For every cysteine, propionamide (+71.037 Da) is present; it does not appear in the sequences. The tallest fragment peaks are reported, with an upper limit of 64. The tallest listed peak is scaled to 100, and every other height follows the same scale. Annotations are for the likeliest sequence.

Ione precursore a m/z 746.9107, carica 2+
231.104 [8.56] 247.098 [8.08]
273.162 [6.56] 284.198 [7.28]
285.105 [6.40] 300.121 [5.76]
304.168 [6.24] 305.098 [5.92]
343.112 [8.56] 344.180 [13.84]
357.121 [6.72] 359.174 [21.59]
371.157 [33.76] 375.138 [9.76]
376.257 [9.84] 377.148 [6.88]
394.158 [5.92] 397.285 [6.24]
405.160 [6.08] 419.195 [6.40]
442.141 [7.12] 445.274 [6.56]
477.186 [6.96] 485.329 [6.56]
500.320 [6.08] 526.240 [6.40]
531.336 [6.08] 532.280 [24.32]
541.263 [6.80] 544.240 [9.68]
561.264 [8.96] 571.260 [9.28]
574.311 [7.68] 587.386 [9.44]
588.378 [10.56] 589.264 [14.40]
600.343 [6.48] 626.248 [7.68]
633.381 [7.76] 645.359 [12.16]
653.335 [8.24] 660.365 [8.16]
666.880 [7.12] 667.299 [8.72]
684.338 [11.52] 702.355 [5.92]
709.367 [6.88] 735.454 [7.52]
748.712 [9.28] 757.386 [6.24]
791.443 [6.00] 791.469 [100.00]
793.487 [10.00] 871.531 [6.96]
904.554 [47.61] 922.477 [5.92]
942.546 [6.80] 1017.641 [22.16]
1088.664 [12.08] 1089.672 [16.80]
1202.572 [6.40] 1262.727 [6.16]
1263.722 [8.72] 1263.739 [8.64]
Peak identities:
| m/z | ion |
|---|---|
| 791.47 | y7 |
| 904.55 | y8 |
| 1017.64 | y9 |
| 589.26 | b5 |
| 1088.66 | y10 |
| 684.34 | b6-H2O |
| 375.14 | internal-ECA |
| 587.39 | y5 |
| 571.26 | b5-H2O |
| 1263.72 | y11 13C |
| 1263.74 | y11 13C |
| 284.20 | internal-LLG |
| 377.15 | a3 |
| 304.17 | internal-GFV |
| 1262.73 | y11 |
| 500.32 | y9-H2O²⁺ |
| 702.36 | b6 |
Putative IDs:
- TECALLGFVLDLK - 0.99
Modified residues: only the fixed ones
Elemental formula: C68H113N15O20S
Mass error: +4.1 ppm
Intensity explained: 41%
Bond coverage: 6 of 12
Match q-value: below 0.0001
Source protein: Plasma membrane calcium-transporting ATPase 3 (ATP2B3, Q16720)
Protein's organism: Homo sapiens
Neutral mass: 1491.807 Da
Residues the ladder does not order: T1-E2, G7-F8, V9-K13

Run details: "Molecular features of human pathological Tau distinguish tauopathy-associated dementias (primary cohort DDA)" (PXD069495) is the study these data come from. The sample is from Homo sapiens. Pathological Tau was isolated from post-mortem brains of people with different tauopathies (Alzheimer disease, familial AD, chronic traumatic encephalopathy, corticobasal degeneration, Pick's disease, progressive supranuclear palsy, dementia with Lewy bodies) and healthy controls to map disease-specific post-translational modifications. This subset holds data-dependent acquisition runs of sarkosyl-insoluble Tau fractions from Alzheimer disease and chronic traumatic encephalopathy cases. Sample details: material: cerebral cortex; clinical group: Alzheimer disease; extract: sarkosyl-insoluble fraction. enzyme=trypsin. The data come from timsTOF Pro.